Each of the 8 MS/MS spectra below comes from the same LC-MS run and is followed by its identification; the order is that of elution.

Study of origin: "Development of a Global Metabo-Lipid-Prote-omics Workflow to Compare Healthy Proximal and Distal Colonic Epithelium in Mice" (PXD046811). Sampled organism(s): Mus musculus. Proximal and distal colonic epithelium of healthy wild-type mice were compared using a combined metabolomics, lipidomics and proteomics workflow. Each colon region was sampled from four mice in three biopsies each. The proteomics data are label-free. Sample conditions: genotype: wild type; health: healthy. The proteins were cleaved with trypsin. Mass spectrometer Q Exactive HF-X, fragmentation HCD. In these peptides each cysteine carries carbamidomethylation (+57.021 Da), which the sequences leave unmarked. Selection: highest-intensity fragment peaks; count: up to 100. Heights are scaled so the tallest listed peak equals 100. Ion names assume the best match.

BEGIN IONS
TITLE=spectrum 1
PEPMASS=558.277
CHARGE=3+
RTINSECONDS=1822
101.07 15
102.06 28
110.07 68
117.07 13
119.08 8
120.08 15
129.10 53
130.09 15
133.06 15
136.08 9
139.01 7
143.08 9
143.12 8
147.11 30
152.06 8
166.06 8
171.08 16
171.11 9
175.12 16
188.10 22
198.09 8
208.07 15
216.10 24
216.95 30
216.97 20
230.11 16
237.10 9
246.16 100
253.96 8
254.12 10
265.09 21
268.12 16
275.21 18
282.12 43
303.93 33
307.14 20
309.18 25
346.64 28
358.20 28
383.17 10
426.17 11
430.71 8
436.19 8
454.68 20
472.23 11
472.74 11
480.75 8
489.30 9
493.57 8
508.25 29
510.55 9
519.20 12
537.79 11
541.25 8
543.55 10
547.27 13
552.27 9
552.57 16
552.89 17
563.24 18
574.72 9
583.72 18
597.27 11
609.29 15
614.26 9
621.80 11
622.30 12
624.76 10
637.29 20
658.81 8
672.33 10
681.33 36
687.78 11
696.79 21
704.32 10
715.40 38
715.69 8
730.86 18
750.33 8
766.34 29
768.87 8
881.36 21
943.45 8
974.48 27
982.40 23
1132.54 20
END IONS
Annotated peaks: 147.11: y1 +K, 307.14: y2 +C, 436.19: y3 +E, 597.27: y10++, 309.18: b5++, 537.79: b10++, 129.10: y1-H2O, 130.09: y1-NH3, 472.74: b9-NH3++, 552.27: parent-H2O+++, 102.06: imm. E, 110.07: imm. H, 136.08: imm. Y
Best candidate: HKITHGGETLYECK, probability 99%
Modifications: only the fixed ones | Theoretical neutral mass: 1671.8039 Da | Explained intensity: 20% | Species: Mus musculus

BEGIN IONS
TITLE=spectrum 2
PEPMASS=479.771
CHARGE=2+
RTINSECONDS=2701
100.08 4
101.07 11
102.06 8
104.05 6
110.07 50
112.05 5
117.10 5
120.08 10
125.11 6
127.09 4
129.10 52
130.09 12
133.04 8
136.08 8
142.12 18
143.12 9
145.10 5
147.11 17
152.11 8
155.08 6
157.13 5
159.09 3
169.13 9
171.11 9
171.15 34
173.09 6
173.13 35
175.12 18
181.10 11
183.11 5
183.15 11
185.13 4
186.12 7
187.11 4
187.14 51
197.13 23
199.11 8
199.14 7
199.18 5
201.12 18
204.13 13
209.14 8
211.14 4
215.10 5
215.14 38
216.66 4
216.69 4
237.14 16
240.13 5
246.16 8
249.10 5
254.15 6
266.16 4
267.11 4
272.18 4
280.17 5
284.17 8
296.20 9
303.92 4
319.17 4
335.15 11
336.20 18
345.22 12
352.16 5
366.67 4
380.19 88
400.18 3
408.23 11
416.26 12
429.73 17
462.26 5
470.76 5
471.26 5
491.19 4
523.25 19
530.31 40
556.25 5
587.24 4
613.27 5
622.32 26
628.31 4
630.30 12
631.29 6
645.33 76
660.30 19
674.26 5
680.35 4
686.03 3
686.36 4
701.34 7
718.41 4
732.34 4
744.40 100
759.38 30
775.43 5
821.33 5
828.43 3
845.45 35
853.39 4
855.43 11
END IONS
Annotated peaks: 175.12: y1 +R, 246.16: y2 +A, 345.22: y3 +V, 416.26: y4 +A, 530.31: y5 +N, 645.33: y6 +D, 744.40: y7 +V, 845.45: y8 +T, 215.14: b2 +LT, 628.31: y6-NH3, 828.43: y8-NH3, 197.13: b2-H2O, 296.20: b3-H2O, 187.14: a2, 470.76: parent-H2O++, 400.18: int VDNA, 471.26: parent-H2O++ M+1
Best candidate: LTVDNAVAR, probability 99%
Modifications: none | Theoretical neutral mass: 957.5243 Da | Explained intensity: 34% | Species: Mus musculus

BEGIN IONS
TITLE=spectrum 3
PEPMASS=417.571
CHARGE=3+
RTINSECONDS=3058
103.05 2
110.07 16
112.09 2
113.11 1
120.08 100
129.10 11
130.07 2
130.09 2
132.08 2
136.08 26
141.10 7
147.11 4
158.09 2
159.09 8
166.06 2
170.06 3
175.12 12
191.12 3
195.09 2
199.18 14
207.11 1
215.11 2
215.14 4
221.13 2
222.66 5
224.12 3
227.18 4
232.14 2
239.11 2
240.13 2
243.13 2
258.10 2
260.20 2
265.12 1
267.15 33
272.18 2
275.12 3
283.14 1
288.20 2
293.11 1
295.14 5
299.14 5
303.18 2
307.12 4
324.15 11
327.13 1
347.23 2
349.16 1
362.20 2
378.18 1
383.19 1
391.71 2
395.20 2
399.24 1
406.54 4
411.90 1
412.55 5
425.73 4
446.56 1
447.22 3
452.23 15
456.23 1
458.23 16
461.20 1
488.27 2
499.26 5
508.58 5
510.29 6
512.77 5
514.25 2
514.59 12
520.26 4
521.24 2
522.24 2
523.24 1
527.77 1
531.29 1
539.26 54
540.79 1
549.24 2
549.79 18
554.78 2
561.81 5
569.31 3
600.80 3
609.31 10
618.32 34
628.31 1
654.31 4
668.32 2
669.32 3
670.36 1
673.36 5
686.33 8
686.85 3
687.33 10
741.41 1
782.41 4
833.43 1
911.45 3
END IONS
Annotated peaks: 147.11: y1 +K, 362.20: y3 +TN, 654.31: y5 +YE, 782.41: y6 +K, 391.71: y6++, 911.45: y7 +E, 456.23: y7++, 512.77: y8++ +I, 569.31: y9++ +L, 227.18: b2 +LL, 129.10: y1-H2O, 130.09: y1-NH3, 383.19: y6-NH3++, 447.22: y7-H2O++, 199.18: a2, 411.90: parent-NH3+++, 136.08: imm. Y
Best candidate: LLIEKYETNK, probability 90%
Modifications: none | Theoretical neutral mass: 1249.6918 Da | Explained intensity: 15% | Species: Mus musculus
Likely co-fragmented peptide: FFSGYGR (2+, m/z 417.20): 175.12: y1, 232.14: y2, 295.14: b2, 395.20: y3, 452.23: y4, 539.26: y5, 686.33: y6

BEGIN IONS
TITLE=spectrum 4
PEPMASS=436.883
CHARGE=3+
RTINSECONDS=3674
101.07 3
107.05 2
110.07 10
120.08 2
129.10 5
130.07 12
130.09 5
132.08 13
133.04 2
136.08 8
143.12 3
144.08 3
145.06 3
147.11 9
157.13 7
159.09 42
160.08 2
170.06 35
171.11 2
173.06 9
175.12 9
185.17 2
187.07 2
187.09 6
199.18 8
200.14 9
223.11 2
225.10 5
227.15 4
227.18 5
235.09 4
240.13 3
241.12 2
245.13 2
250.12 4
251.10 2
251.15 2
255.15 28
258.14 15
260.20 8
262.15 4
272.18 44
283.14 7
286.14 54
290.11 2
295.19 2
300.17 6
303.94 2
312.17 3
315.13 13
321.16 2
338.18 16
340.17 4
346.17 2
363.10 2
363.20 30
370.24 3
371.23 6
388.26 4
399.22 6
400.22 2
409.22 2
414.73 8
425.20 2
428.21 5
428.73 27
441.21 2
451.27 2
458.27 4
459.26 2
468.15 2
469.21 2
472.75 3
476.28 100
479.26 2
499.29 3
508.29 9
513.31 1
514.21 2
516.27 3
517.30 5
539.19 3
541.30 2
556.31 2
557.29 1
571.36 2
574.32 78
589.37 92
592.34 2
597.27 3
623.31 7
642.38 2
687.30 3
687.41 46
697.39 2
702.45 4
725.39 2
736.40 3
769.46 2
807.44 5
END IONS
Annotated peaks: 175.12: y1 +R, 338.18: y2 +Y, 451.27: y3 +L, 508.29: y4 +G, 623.31: y5 +D, 736.40: y6 +L, 807.44: y7 +A, 472.75: y8++ +H, 516.27: y9++ +S, 321.16: y2-NH3, 250.12: a2, 110.07: imm. H, 136.08: imm. Y
Best candidate: NYSHALDGLYR, probability 90%
Modifications: none | Theoretical neutral mass: 1307.6258 Da | Explained intensity: 8% | Species: Mus musculus
Likely co-fragmented peptide: WLGEQLK (2+, m/z 437.25): 147.11: y1, 260.20: y2, 300.17: b2, 388.26: y3, 517.30: y4, 574.32: y5, 687.41: y6

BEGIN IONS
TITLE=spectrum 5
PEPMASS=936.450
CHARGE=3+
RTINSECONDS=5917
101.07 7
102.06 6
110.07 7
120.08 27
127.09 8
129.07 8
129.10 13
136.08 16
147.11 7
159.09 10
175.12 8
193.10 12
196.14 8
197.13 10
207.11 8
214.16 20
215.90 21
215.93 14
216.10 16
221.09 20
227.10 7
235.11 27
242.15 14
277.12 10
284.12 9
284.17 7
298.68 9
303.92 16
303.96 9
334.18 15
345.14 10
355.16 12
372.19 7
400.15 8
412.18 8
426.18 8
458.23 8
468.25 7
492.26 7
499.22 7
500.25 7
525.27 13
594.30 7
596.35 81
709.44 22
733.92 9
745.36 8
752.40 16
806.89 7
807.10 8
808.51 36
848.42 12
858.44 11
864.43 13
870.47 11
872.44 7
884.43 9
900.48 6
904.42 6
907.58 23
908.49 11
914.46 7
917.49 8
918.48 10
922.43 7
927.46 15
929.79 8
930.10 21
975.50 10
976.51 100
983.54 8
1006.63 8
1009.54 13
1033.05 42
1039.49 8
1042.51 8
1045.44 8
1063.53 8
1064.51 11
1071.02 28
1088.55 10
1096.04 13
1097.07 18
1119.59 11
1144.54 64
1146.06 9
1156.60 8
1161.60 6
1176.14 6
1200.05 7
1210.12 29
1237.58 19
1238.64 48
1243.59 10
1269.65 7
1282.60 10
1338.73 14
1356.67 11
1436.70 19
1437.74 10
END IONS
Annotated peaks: 147.11: y1 +K, 900.48: y7, 1063.53: y8 +Y, 1436.70: y11 +PEF, 848.42: y14++ +AST, 1042.51: y18++, 1071.02: y19++ +G, 1144.54: y20++ +F, 1237.58: y21++ +W, 235.11: b2 +YA, 334.18: b3 +V, 129.10: y1-H2O, 207.11: a2, 101.07: imm. Q, 102.06: imm. E, 110.07: imm. H, 120.08: imm. F, 136.08: imm. Y, 159.09: imm. W
Best candidate: YAVWFGGSMLASTPEFYQVCHTKK, probability 90%
Modifications: only the fixed ones | Theoretical neutral mass: 2806.3247 Da | Explained intensity: 22% | Species: Mus musculus
Likely co-fragmented peptide: DTQLITVDEKLDITTLTGVPEEHIK (3+, m/z 936.83): 345.14: b3, 458.23: b4, 752.40: y6, 908.49: y8, 1009.54: y9

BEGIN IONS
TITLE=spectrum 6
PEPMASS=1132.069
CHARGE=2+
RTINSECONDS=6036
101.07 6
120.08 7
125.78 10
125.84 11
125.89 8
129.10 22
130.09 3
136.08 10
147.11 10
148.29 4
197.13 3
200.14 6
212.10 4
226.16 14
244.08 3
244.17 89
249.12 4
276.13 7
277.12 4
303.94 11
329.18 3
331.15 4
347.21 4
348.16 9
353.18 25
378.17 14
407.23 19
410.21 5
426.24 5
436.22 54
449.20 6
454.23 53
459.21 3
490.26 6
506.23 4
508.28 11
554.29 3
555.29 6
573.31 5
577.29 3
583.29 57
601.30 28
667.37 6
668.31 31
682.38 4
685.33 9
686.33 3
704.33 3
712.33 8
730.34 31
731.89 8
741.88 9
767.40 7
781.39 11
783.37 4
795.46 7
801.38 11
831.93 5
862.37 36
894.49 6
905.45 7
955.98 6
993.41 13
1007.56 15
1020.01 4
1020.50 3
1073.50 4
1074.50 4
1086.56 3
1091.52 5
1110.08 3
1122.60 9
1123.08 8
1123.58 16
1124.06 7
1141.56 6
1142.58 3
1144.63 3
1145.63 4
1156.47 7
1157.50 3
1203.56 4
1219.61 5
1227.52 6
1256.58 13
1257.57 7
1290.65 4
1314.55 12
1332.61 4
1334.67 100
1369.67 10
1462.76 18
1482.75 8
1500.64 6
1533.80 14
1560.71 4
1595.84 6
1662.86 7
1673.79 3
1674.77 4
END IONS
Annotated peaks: 147.11: y1 +K, 244.17: y2 +P, 407.23: y3 +Y, 508.28: y4 +T, 668.31: y5 +C, 781.39: y6 +I, 894.49: y7 +L, 1007.56: y8 +L, 1334.67: y11 +PDD, 1462.76: y12 +K, 731.89: y12++, 1533.80: y13 +A, 767.40: y13++, 831.93: y14++ +E, 905.45: y15++ +F, 955.98: y16++ +T, 1020.01: y17++ +Q, 353.18: b3 +(pyro)-QIQ, 454.23: b4 +T, 601.30: b5 +F, 730.34: b6 +E, 801.38: b7 +A, 1141.56: b10 +KPD, 1256.58: b11 +D, 1369.67: b12 +L, 685.33: b12++, 1482.75: b13 +L, 741.88: b13++, 1595.84: b14 +I, 129.10: y1-H2O, 130.09: y1-NH3, 226.16: y2-H2O, 490.26: y4-H2O, 1219.61: y10-H2O, 436.22: b4-H2O, 583.29: b5-H2O, 712.33: b6-H2O, 783.37: b7-H2O, 197.13: a2, 426.24: a4, 573.31: a5, 200.14: int AK, 249.12: int TF, 277.12: int FE, 329.18: int EAK, 348.16: int FEA, 378.17: int TFE, 449.20: int TFEA, 667.37: int PDDLLI, 101.07: imm. Q, 120.08: imm. F, 136.08: imm. Y
Best candidate: (pyro)-QIQTFEAKPDDLLICTYPK, probability 99%
Modifications: cyclisation to pyroglutamate on the N-terminus | Theoretical neutral mass: 2262.1242 Da | Explained intensity: 73% | Species: Mus musculus

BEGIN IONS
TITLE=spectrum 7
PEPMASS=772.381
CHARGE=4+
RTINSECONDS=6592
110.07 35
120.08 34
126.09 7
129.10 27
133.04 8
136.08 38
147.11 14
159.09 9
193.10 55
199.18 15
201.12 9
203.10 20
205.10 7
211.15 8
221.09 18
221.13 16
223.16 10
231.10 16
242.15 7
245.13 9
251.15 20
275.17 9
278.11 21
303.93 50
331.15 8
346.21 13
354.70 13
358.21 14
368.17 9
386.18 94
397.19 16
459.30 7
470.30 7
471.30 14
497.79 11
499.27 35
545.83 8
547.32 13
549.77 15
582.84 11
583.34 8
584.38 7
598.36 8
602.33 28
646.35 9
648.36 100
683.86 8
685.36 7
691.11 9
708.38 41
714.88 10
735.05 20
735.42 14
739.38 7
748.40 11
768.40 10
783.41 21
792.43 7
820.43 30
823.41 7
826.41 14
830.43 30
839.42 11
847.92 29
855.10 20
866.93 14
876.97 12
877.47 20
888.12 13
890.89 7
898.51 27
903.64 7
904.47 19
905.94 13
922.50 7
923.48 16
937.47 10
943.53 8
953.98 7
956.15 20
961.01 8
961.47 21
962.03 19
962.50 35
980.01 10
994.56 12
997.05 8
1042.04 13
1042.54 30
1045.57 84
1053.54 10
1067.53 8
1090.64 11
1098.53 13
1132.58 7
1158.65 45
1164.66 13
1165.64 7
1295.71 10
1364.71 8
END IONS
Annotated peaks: 830.43: y8, 961.47: y9 +M, 1098.53: y10 +H, 549.77: y10++, 748.40: y14++, 499.27: y14+++, 905.94: y17++ +DAE, 962.50: y18++ +L, 855.10: y23+++, 888.12: y24+++ +V, 956.15: y26+++ +GF, 221.09: b2 +GY, 278.11: b3 +G, 1364.71: y13-NH3, 839.42: y16-H2O++, 953.98: y18-NH3++, 193.10: a2, 110.07: imm. H, 120.08: imm. F, 136.08: imm. Y, 159.09: imm. W
Best candidate: GYGFVSFYNKLDAENAIVHMGGQWLGGR, probability 90%
Modifications: none | Theoretical neutral mass: 3085.4869 Da | Explained intensity: 26% | Species: Mus musculus
Likely co-fragmented peptide: TFHIFYYLLAGAK (2+, m/z 772.42): 147.11: y1, 275.17: y3, 346.21: y4, 386.18: b3, 459.30: y5, 898.51: y8, 1045.57: y9

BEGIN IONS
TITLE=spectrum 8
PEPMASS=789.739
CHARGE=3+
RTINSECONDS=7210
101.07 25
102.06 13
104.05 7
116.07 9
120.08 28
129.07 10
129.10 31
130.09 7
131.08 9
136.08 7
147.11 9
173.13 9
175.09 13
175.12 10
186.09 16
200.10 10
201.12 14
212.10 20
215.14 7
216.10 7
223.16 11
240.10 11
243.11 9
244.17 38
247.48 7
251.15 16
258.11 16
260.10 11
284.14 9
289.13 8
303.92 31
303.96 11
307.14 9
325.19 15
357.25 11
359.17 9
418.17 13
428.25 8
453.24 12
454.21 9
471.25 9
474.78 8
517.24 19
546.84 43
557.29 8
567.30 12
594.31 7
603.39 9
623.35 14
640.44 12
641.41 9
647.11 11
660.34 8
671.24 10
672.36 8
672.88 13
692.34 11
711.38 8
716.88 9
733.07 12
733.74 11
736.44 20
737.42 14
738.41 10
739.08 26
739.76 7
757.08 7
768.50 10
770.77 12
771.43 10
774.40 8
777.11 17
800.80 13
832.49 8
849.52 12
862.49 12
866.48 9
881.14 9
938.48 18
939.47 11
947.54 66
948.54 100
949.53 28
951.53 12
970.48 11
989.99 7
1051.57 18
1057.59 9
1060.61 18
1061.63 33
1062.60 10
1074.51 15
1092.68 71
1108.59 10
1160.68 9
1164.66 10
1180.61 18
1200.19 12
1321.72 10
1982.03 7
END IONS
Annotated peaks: 175.12: y1 +R, 692.34: y5, 938.48: y7 +FV, 1051.57: y8 +I, 1180.61: y9 +E, 289.13: b2 +CK, 1074.51: b9, 594.31: b10++ +L, 738.41: y12-H2O++, 102.06: imm. E, 104.05: imm. M, 120.08: imm. F
Best candidate: CKLEDDLSLLEIFVEMEKR, probability 90%
Modifications: only the fixed ones | Theoretical neutral mass: 2366.1862 Da | Explained intensity: 11% | Species: Mus musculus